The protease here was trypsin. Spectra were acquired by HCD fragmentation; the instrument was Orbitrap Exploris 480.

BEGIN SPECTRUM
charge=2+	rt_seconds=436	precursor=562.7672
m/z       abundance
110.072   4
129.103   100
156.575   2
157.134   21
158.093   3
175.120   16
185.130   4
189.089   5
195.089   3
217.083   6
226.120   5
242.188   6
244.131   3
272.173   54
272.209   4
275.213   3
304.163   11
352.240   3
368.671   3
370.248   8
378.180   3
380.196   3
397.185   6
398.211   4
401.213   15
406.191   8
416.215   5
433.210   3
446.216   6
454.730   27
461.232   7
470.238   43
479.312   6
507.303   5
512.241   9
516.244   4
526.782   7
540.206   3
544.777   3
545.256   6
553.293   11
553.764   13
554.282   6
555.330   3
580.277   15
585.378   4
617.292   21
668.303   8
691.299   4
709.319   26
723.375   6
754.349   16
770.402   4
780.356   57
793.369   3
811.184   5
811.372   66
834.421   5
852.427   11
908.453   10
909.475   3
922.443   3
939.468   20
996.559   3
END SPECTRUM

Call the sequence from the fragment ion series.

With m/z 562.7672 and charge 2+, the precursor has a neutral mass of 1123.520 Da.

y ladder from the C-terminus, baseline water + proton = 19.018:
y1 175.120: +156.102 = R
y2 304.163: +129.043 = E
y3 433.210: +129.047 = E
y4 580.277: +147.067 = F
y5 709.319: +129.042 = E
y6 780.356: +71.037 = A
y7 908.453: +128.097 = K
What is left from the last y ion to MH+: 216.07 = a mass that would fit C + L/I, or D + T, or E + S

b series, read from the N-terminus, starting from a proton (1.007):
b2 217.083: +216.076 = a mass that would fit C + L/I, or D + T, or E + S
b4 416.215: +199.132 = a mass that would fit A + K
b5 545.256: +129.041 = E

That gives {216.076}KAEFEER; these steps do not settle the rest.

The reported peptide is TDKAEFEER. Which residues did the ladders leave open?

- TD: calculated 216.075, observed 216.076
Peptide mass: 1123.515 Da (calculated).

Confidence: secure, 99%
Interpreted peaks: 158.093 y1-NH3+; 175.120 y1+; 189.089 a2+; 217.083 b2+; 304.163 y2+; 416.215 b4+; 433.210 y3+; 446.216 y7-NH3++; 454.730 y7++; 512.241 y8++; 545.256 b5+; 553.764 p-H2O++; 580.277 y4+; 709.319 y5+; 780.356 y6+; 908.453 y7+